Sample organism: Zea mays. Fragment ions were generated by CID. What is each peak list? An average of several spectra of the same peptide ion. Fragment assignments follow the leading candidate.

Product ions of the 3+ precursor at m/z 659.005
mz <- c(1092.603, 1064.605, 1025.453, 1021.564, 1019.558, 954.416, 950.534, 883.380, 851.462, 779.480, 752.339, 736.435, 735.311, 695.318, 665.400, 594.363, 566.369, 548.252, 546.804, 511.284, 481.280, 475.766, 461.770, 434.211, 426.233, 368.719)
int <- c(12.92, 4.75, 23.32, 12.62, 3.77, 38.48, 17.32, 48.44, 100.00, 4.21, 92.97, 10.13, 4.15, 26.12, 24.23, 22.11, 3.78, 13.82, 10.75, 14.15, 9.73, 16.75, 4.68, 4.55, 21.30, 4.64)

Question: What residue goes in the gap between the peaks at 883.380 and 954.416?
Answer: The peaks are 71.036 apart, matching alanine (A) with residue mass 71.037.

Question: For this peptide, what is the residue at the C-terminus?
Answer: Arginine [R].

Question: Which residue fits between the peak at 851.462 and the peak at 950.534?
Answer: It works out to 99.072, which fits valine (V) (residue mass 99.068).

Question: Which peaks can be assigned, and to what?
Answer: 434.211 [y3], 548.252 [y4], 695.318 [y5], 752.339 [y6], 883.380 [y7], 954.416 [y8], 1025.453 [y9], 481.280 [b5], 594.363 [b6], 665.400 [b7], 736.435 [b8], 368.719 [b8++], 851.462 [b9], 426.233 [b9++], 950.534 [b10], 475.766 [b10++], 1021.564 [b11], 511.284 [b11++], 1092.603 [b12], 546.804 [b12++], 735.311 [y6-NH3], 566.369 [a6], 1064.605 [a12]

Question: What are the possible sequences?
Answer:
1. RPVGAIAADVAAMGFNC[Carbamidomethyl]VR (prob. 0.99)

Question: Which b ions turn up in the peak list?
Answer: b5, b6, b7, b8, b9, b10, b11 and b12.

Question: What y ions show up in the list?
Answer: y3, y4, y5, y6, y7, y8 and y9.

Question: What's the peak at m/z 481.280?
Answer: The signal at m/z 481.280 corresponds to b5, namely the first 5 residues (RPVGA), charge 1+.